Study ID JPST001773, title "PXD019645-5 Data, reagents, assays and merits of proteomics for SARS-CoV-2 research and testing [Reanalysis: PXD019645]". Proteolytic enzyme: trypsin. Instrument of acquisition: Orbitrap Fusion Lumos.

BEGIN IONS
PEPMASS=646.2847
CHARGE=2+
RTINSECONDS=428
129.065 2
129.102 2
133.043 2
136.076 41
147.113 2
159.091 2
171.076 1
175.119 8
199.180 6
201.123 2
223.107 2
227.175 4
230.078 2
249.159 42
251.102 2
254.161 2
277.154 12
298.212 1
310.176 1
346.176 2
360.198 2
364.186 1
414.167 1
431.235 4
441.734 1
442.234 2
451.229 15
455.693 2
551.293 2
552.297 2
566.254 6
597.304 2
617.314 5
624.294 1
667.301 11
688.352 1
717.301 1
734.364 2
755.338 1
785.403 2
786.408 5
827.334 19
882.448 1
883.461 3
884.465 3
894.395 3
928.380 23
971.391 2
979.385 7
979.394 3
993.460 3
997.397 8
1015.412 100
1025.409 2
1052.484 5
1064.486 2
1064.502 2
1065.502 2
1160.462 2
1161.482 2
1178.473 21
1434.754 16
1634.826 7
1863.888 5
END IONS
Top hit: IYSTC[Carbamidomethyl]TDFER
P(correct): 99%
Monoisotopic mass: 1290.5551 Da | Explained intensity: 72% | Bonds covered: 8 of 9
Fragment assignments: 133.043 = immonium C(cam), 136.076 = immonium Y, 175.119 = y1, 223.107 = YS-CO internal, 249.159 = a2, 251.102 = YS internal, 277.154 = b2, 346.176 = b3-H2O, 364.186 = b3, 414.167 = y6++, 451.229 = y3, 455.693 = y7-H2O++, 566.254 = y4, 667.301 = y5, 827.334 = y6, 928.380 = y7, 997.397 = y8-H2O, 1015.412 = y8, 1160.462 = y9-H2O, 1178.473 = y9